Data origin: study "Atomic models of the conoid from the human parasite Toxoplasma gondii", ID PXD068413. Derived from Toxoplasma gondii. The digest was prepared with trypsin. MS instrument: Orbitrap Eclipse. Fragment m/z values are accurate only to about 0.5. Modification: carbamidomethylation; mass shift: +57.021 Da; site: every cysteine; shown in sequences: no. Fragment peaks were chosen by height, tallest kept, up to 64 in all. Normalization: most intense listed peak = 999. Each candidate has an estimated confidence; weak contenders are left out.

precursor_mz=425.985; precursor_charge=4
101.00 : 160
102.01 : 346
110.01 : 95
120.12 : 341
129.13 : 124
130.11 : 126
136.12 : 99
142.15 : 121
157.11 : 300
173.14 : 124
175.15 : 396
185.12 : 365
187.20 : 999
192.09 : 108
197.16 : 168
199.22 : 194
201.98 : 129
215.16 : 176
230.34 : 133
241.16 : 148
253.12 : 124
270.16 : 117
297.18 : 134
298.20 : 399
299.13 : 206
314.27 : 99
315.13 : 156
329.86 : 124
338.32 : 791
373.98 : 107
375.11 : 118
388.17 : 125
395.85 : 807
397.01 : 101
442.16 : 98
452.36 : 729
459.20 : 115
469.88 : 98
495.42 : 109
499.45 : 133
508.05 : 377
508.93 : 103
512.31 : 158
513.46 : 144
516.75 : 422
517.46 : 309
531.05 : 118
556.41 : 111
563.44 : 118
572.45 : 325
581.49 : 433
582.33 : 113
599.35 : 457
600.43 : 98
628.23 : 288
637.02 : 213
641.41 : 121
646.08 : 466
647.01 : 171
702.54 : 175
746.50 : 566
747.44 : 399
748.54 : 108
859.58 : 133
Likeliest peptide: LALIEEEIDSEKRR, probability 99%
Mods: none
Formula: C72H125N21O26
Matched intensity: 37%
Cleavages seen: 10 of 13
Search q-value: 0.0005
Observed mass: 1699.911 Da
Fragment assignments:
101.00 : 160 [unassigned]
102.01 : 346 [unassigned]
110.01 : 95 [unassigned]
120.12 : 341 [unassigned]
129.13 : 124 [unassigned]
130.11 : 126 [unassigned]
136.12 : 99 [unassigned]
142.15 : 121 [unassigned]
157.11 : 300 [a2 or y1-H2O]
173.14 : 124 [unassigned]
175.15 : 396 [y1]
185.12 : 365 [b2]
187.20 : 999 [unassigned]
192.09 : 108 [unassigned]
197.16 : 168 [unassigned]
199.22 : 194 [unassigned]
201.98 : 129 [unassigned]
215.16 : 176 [unassigned]
230.34 : 133 [y3(2+)]
241.16 : 148 [unassigned]
253.12 : 124 [unassigned]
270.16 : 117 [a3]
297.18 : 134 [unassigned]
298.20 : 399 [b3]
299.13 : 206 [unassigned]
314.27 : 99 [unassigned]
315.13 : 156 [unassigned]
329.86 : 124 [unassigned]
338.32 : 791 [y5(2+)]
373.98 : 107 [unassigned]
375.11 : 118 [unassigned]
388.17 : 125 [unassigned]
395.85 : 807 [y6(2+)]
397.01 : 101 [unassigned]
442.16 : 98 [unassigned]
452.36 : 729 [y7(2+)]
459.20 : 115 [y3]
469.88 : 98 [unassigned]
495.42 : 109 [unassigned]
499.45 : 133 [unassigned]
508.05 : 377 [unassigned]
508.93 : 103 [unassigned]
512.31 : 158 [unassigned]
513.46 : 144 [unassigned]
516.75 : 422 [y8(2+)]
517.46 : 309 [unassigned]
531.05 : 118 [unassigned]
556.41 : 111 [unassigned]
563.44 : 118 [unassigned]
572.45 : 325 [unassigned]
581.49 : 433 [y9(2+)]
582.33 : 113 [unassigned]
599.35 : 457 [unassigned]
600.43 : 98 [unassigned]
628.23 : 288 [unassigned]
637.02 : 213 [unassigned]
641.41 : 121 [unassigned]
646.08 : 466 [y10(2+)]
647.01 : 171 [unassigned]
702.54 : 175 [y11(2+)]
746.50 : 566 [unassigned]
747.44 : 399 [unassigned]
748.54 : 108 [unassigned]
859.58 : 133 [unassigned]